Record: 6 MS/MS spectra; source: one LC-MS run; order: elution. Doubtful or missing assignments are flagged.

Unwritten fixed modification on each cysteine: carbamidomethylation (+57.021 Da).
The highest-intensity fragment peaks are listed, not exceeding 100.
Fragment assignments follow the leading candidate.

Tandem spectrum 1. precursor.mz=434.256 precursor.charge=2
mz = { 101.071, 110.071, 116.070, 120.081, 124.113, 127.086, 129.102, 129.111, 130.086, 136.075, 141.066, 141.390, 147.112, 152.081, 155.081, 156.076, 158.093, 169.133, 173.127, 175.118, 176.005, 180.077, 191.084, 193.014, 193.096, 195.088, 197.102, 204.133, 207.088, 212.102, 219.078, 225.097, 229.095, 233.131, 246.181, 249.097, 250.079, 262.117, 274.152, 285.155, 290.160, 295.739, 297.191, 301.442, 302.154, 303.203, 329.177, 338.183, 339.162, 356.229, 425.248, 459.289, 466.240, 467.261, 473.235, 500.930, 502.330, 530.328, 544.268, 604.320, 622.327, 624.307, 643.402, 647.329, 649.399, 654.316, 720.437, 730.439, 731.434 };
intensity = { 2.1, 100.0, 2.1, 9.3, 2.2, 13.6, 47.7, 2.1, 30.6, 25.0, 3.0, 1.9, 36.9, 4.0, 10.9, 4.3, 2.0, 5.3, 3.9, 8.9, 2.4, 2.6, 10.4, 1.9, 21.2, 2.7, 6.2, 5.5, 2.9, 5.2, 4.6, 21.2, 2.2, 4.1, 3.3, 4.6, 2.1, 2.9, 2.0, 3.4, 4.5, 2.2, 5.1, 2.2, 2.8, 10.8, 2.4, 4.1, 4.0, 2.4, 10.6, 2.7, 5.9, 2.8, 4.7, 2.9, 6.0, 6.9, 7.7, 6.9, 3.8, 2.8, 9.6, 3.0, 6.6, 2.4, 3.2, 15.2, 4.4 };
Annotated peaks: none made
Proposed sequence: no confident match
Precursor neutral mass: 866.497 Da

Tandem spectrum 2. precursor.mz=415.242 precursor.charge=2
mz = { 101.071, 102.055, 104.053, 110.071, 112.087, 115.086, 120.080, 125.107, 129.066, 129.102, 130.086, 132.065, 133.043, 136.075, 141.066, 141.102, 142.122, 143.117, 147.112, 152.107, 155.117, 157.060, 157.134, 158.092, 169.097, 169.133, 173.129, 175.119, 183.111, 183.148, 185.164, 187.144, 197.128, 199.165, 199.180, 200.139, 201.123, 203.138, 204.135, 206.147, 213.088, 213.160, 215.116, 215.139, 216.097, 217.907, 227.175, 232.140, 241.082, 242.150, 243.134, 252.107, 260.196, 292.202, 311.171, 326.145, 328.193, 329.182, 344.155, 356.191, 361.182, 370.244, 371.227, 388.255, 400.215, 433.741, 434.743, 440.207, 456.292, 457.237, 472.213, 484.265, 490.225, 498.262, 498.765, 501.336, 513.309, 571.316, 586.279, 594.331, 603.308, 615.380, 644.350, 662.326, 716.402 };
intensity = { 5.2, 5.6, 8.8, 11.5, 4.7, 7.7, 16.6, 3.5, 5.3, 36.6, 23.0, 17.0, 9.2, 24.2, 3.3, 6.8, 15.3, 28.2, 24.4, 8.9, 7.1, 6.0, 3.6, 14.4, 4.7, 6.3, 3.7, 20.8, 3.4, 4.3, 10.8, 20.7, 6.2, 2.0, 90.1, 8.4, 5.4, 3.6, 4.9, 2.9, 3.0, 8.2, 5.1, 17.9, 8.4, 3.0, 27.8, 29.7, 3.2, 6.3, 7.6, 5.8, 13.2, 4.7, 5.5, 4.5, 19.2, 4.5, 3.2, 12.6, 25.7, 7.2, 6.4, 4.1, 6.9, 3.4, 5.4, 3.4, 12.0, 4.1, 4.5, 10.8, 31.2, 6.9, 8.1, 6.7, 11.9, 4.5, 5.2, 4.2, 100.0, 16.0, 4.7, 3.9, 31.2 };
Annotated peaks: 175.119 (y1 +R), 232.140 (y2 +G), 361.182 (y3 +E), 490.225 (y4 +E), 603.308 (y5 +I), 227.175 (b2 +IL), 158.092 (y1-NH3), 215.116 (y2-NH3), 344.155 (y3-NH3), 472.213 (y4-H2O), 586.279 (y5-NH3), 199.180 (a2), 102.055 (immonium E), 112.087 (immonium R-NH3)
Proposed sequence: ILIEEGR 0.95
Calculated mass: 828.4705 Da; Precursor neutral mass: 828.469 Da

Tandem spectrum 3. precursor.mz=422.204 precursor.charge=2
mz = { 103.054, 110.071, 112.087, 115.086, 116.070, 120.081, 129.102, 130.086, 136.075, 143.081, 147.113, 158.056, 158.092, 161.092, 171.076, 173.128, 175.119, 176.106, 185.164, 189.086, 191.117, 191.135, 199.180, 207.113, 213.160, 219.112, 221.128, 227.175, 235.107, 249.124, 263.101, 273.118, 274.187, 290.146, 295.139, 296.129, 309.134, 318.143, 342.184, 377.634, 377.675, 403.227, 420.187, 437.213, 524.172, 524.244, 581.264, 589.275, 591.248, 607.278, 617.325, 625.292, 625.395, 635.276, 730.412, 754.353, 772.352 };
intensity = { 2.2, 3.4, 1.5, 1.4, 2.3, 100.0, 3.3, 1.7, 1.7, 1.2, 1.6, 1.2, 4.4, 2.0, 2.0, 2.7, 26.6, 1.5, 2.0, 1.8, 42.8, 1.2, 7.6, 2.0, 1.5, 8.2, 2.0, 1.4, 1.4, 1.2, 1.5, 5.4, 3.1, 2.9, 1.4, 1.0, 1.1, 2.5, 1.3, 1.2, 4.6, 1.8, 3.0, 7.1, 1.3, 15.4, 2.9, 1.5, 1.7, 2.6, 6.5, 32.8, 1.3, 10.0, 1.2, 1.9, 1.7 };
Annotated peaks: 175.119 (y1 +R), 290.146 (y2 +D), 524.244 (y4 +AY), 625.292 (y5 +T), 219.112 (b2 +AF), 158.092 (y1-NH3), 273.118 (y2-NH3), 607.278 (y5-H2O), 754.353 (y6-H2O), 377.675 (y6-H2O 2+), 191.117 (a2), 207.113 (int. AY-CO), 221.128 (int. FT-CO), 235.107 (int. AY), 249.124 (int. FT), 112.087 (immonium R-NH3), 120.081 (immonium F), 136.075 (immonium Y)
Proposed sequence: AFTAYDR 0.85
Calculated mass: 842.3923 Da; Protein match: Ribosomal 40S subunit protein S16B (DASC09_007030, A0AAV5QEW7); Precursor neutral mass: 842.393 Da

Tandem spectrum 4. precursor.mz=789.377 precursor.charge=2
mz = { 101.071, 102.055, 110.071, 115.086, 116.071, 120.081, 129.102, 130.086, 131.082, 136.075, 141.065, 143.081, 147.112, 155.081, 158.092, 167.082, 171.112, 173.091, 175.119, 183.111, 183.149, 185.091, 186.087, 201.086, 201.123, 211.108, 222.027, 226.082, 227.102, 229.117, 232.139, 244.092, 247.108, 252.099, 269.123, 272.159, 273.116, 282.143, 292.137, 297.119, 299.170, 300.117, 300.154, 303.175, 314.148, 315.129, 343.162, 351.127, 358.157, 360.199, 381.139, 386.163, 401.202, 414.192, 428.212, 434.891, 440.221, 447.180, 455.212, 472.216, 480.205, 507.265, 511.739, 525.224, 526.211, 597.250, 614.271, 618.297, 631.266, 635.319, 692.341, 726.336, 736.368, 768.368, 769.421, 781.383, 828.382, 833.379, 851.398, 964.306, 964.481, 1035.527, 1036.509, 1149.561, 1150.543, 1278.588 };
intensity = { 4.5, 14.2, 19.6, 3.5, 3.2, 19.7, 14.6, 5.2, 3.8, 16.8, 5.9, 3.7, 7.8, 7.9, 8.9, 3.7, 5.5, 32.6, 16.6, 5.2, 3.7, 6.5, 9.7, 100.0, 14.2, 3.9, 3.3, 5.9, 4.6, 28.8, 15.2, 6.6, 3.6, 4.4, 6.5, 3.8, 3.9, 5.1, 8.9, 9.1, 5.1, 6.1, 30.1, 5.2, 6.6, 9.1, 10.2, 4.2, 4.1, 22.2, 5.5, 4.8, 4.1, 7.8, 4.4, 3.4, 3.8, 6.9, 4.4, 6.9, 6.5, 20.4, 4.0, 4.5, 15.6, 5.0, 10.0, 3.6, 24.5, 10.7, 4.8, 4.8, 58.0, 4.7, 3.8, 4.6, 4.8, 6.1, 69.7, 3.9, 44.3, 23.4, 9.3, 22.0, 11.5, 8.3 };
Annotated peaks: none made
Proposed sequence: unassigned
Precursor neutral mass: 1576.739 Da

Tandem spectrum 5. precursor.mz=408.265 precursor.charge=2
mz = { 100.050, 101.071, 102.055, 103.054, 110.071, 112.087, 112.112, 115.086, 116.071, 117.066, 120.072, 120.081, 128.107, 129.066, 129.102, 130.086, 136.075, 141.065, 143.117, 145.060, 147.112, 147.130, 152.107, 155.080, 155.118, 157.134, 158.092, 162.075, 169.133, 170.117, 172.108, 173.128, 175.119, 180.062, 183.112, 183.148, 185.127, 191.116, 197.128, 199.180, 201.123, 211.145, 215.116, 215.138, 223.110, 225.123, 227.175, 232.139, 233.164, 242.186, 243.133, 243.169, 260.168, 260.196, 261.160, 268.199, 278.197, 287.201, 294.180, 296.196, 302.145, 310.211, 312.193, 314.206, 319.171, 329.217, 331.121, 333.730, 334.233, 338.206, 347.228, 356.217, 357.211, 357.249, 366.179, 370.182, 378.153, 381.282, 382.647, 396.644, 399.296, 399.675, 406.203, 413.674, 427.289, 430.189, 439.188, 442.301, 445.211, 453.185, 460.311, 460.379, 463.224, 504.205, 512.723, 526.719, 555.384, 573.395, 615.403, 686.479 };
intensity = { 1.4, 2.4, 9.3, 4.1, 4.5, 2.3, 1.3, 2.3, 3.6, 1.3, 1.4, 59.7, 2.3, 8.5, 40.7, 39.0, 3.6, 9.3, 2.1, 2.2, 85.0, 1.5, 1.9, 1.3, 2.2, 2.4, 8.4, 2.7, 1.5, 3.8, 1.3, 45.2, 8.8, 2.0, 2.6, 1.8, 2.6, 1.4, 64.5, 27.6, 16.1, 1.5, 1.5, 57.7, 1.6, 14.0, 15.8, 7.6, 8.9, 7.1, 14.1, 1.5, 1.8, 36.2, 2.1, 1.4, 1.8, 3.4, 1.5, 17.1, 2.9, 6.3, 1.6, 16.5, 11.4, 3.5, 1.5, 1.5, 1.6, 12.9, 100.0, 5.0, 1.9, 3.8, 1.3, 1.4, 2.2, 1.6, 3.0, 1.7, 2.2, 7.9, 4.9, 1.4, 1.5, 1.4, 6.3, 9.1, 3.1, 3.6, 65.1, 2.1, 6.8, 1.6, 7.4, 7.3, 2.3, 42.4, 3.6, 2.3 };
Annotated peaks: 147.112 (y1 +K), 260.196 (y2 +L), 347.228 (y3 +S), 460.311 (y4 +L), 573.395 (y5 +L), 287.201 (y5 2+), 686.479 (y6 +L), 243.133 (b2 +EL), 356.217 (b3 +L), 129.102 (y1-H2O), 130.086 (y1-NH3), 242.186 (y2-H2O), 243.169 (y2-NH3), 329.217 (y3-H2O), 442.301 (y4-H2O), 555.384 (y5-H2O), 278.197 (y5-H2O 2+), 225.123 (b2-H2O), 338.206 (b3-H2O), 102.055 (a1), 215.138 (a2), 173.128 (int. LS-CO), 183.112 (int. LS-H2O), 199.180 (int. LL-CO), 201.123 (int. LS), 227.175 (int. LL), 296.196 (int. LLS-H2O), 314.206 (int. LLS), 427.289 (int. LLLS)
Proposed sequence: ELLLSLK 0.95
Calculated mass: 814.5164 Da; Protein match: Clathrin light chain (DASC09_015600, A0AAV5QIM8); Precursor neutral mass: 814.515 Da

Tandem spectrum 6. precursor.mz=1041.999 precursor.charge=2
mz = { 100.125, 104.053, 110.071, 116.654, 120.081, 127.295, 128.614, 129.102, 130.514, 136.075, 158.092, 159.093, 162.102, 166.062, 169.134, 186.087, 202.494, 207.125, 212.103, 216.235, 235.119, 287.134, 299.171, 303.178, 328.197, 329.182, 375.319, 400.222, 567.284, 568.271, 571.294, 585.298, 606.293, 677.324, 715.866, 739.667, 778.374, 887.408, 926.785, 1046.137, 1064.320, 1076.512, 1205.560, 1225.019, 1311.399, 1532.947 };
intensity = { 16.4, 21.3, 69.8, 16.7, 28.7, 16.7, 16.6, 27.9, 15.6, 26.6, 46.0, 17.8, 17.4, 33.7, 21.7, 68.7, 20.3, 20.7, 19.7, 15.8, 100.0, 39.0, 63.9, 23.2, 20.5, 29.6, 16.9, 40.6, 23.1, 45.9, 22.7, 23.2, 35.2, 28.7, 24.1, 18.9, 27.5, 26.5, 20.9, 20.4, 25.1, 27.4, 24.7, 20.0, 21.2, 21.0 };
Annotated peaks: 606.293 (y5), 677.324 (y6 +A), 778.374 (y7 +T), 186.087 (b2 +NA), 299.171 (b3 +L), 400.222 (b4 +T), 585.298 (b6 +NA), 129.102 (y1-H2O), 328.197 (y3-H2O), 329.182 (y3-NH3), 567.284 (b6-H2O), 568.271 (b6-NH3), 158.092 (a2), 287.134 (int. TNA), 104.053 (immonium M), 136.075 (immonium Y)
Proposed sequence: NALTNAMYQAVQTAMEQAK 0.90
Calculated mass: 2081.9874 Da; Precursor neutral mass: 2081.983 Da

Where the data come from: Digestion enzyme: trypsin. Run on Q Exactive, fragmented with HCD.